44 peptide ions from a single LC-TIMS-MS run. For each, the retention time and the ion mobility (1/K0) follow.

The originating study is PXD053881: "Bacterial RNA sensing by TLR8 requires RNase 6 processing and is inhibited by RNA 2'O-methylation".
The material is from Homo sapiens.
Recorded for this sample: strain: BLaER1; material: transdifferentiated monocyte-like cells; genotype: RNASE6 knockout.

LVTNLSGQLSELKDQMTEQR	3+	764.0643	72.9	0.927
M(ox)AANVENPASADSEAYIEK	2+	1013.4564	39.3	1.161
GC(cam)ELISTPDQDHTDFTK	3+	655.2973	42.3	0.881
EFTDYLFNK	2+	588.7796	66.9	0.890
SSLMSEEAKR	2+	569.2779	8.4	0.895
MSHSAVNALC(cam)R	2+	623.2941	12.2	0.935
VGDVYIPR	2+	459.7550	32.4	0.787
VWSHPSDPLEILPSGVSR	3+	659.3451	70.8	0.868
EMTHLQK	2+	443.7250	5.5	0.787
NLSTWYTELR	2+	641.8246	66.7	0.935
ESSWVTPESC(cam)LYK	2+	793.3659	55.8	1.010
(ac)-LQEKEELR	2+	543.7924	13.9	0.875
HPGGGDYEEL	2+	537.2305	21.7	0.828
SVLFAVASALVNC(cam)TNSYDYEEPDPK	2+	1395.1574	89.5	1.384
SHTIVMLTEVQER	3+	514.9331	42.2	0.787
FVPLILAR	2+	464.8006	67.3	0.823
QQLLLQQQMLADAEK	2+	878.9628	66.3	1.122
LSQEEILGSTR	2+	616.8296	36.3	0.919
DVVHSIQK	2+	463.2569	10.0	0.806
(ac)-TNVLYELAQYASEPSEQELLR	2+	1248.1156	94.4	1.296
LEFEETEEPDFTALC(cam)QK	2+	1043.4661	72.7	1.149
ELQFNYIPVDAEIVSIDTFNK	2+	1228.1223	90.1	1.301
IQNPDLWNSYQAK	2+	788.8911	50.9	1.011
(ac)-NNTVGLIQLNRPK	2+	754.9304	49.7	1.055
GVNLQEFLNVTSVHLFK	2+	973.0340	88.1	1.195
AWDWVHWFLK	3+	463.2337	89.2	0.794
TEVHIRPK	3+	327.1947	4.5	0.661
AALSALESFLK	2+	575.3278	82.0	0.888
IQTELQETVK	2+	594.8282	25.7	0.900
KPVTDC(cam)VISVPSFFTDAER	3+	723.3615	77.2	0.888
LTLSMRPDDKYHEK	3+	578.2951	21.7	0.835
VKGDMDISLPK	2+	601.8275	35.8	0.918
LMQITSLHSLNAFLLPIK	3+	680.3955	87.1	0.956
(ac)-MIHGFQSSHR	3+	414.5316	23.9	0.713
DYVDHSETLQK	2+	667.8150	14.6	0.945
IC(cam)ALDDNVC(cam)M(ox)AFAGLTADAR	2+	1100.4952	81.9	1.208
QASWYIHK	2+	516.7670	18.4	0.835
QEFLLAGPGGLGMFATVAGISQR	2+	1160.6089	91.4	1.279
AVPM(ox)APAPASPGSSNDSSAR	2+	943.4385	21.6	1.071
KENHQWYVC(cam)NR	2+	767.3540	10.7	0.966
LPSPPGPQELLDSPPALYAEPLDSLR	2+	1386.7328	89.2	1.385
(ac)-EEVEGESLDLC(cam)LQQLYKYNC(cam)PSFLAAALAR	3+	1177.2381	95.2	1.103
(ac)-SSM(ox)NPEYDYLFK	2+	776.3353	73.7	1.019
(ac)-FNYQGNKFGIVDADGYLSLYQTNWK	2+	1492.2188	91.6	1.440